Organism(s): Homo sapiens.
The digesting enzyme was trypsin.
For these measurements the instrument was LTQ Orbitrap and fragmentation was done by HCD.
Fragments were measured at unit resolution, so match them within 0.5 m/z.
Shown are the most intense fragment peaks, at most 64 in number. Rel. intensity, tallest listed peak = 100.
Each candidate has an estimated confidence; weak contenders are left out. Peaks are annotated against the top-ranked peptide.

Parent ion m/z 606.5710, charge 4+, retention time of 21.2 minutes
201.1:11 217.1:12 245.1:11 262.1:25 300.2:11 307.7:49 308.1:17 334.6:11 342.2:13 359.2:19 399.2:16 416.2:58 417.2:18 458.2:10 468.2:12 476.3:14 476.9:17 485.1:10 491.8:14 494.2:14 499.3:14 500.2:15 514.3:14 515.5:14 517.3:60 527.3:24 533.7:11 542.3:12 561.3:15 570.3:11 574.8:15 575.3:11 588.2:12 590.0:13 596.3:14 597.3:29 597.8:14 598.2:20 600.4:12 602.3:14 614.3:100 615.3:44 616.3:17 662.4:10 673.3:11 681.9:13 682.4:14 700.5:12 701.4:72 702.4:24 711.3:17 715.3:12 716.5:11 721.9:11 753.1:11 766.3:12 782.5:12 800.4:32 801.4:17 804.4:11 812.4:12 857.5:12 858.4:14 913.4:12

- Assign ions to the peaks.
  245.1 (b2-NH3 or y2-NH3); 262.1 (b2 or y2); 307.7 (y6^2); 342.2 (y3-NH3); 359.2 (y3); 399.2 (y4-NH3); 416.2 (y4); 417.2 (y4 iso1); 499.3 (y5-H2O); 500.2 (y5-NH3); 517.3 (y5); 596.3 (y6-H2O); 614.3 (y6); 615.3 (y6 iso1); 701.4 (y7); 702.4 (y7 iso1); 800.4 (y8); 801.4 (y8 iso1); 812.4 (b14^2); 857.5 (y16^2); 913.4 (y9)

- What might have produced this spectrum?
  NM(+15.99)TAEFKKTDKSILVSPTGPSR (very high, 99%)

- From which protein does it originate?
  Ribosomal RNA processing protein 1 homolog B (RRP1B, Q14684), residues 691 to 712.

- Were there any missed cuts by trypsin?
  After K7, K8 and K11; 3 in total.

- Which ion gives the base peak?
  m/z: 614.3 | Ion: y6 | Description: the last 6 residues (PTGPSR), charge 1+